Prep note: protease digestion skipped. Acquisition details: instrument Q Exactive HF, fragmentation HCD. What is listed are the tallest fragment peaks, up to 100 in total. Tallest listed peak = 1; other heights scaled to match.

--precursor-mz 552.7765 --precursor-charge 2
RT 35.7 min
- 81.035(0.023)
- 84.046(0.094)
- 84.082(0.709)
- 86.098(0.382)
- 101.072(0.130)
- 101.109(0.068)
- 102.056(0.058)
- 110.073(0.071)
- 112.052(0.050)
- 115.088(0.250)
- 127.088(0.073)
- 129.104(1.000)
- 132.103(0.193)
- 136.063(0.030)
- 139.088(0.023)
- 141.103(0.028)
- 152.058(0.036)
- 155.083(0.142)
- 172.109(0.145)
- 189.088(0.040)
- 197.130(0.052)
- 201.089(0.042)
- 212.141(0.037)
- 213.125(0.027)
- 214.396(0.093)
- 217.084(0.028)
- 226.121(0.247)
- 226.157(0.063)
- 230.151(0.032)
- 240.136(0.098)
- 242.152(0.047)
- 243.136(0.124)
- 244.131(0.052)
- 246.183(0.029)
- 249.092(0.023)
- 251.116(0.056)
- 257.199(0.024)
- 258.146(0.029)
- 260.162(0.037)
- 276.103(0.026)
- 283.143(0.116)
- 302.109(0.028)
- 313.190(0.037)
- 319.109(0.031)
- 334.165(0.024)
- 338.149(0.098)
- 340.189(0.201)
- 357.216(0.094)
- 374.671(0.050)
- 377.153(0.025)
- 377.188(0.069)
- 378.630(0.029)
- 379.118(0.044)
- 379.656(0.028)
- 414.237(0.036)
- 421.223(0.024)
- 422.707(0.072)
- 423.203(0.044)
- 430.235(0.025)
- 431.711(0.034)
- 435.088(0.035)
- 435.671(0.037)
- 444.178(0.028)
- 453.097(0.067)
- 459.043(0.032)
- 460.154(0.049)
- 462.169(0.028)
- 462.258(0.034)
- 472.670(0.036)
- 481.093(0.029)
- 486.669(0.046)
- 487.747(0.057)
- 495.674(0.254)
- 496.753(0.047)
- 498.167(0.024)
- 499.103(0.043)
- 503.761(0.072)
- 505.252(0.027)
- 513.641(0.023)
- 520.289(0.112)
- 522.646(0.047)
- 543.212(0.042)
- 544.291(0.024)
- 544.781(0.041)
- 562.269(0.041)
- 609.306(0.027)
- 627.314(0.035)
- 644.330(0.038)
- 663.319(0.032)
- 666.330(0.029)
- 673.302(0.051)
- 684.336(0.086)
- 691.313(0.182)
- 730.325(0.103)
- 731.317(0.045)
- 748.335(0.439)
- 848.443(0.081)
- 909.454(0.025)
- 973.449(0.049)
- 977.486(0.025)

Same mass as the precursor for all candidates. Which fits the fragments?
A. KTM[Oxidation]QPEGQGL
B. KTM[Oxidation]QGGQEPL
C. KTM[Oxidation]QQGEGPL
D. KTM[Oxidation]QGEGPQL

Choose D, KTM[Oxidation]QGEGPQL. The number of matched b and y ions is 6 for A, 6 for B, 5 for C and 13 for D.

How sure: confident, 99%
Labelled peaks: [(132.103, "y1"), (260.162, "y2"), (357.216, "y3"), (414.237, "y4"), (230.151, "b2"), (377.188, "b3"), (505.252, "b4"), (562.269, "b5"), (691.313, "b6"), (748.335, "b7"), (374.671, "b7^2+"), (423.203, "b8^2+"), (973.449, "b9"), (242.152, "y2-18"), (243.136, "y2-17"), (340.189, "y3-17"), (212.141, "b2-18"), (213.125, "b2-17"), (313.190, "b3-64"), (627.314, "b6-64"), (673.302, "b6-18"), (684.336, "b7-64"), (730.325, "b7-18"), (909.454, "b9-64"), (101.109, "a1"), (663.319, "a6"), (283.143, "int(GPQ)"), (377.153, "int(TM[Oxidation]Q)"), (462.169, "int(M[Oxidation]QGE)"), (84.046, "imm. E-18"), (84.082, "imm. K-17"), (86.098, "imm. L/I"), (101.072, "imm. Q"), (102.056, "imm. E"), (731.317, "b7-18 M+1")]